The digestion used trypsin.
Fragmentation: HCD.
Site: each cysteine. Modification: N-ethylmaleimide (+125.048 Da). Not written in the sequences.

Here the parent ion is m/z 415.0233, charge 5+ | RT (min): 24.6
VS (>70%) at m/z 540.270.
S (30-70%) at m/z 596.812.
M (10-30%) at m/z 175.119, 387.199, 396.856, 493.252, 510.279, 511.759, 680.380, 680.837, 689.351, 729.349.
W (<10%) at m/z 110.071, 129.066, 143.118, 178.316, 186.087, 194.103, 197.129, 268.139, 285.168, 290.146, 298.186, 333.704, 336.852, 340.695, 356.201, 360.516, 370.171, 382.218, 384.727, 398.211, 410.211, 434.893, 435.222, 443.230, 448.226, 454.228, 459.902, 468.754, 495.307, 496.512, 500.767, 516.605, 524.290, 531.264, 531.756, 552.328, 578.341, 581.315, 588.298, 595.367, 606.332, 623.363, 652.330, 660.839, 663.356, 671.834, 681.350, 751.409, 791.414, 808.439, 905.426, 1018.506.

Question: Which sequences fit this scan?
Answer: AQRPAGLGQIGHRPSSAPDR 0.99

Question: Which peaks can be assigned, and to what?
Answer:
| m/z | ion |
|---|---|
| 175.119 | y1 |
| 290.146 | y2 |
| 387.199 | y3 |
| 194.103 | y3^2 |
| 729.349 | y7 |
| 443.230 | y8^2 |
| 511.759 | y9^2 |
| 540.270 | y10^2 |
| 360.516 | y10^3 |
| 596.812 | y11^2 |
| 398.211 | y11^3 |
| 660.839 | y12^2 |
| 689.351 | y13^2 |
| 459.902 | y13^3 |
| 516.605 | y15^3 |
| 356.201 | b3 |
| 524.290 | b5 |
| 581.315 | b6 |
| 370.171 | y3-17 |
| 531.264 | y10-18^2 |
| 531.756 | y10-17^2 |
| 588.298 | y11-17^2 |
| 652.330 | y12-17^2 |
| 680.837 | y13-17^2 |
| 663.356 | b13-17^2 |
| 129.066 | int. AG |
| 186.087 | int. GQ |
| 285.168 | int. QR |
| 382.218 | int. QRP |
| 110.071 | imm H |

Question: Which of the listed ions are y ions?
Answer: y1, y2, y3, y7, y8, y9, y10, y11, y12, y13 and y15.

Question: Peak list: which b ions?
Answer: b3, b5 and b6.

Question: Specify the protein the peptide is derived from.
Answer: glycerol kinase (FGENESH: predicted gene_14.241, A0A0K3CQU6, Rhodotorula toruloides), residues 13 to 32.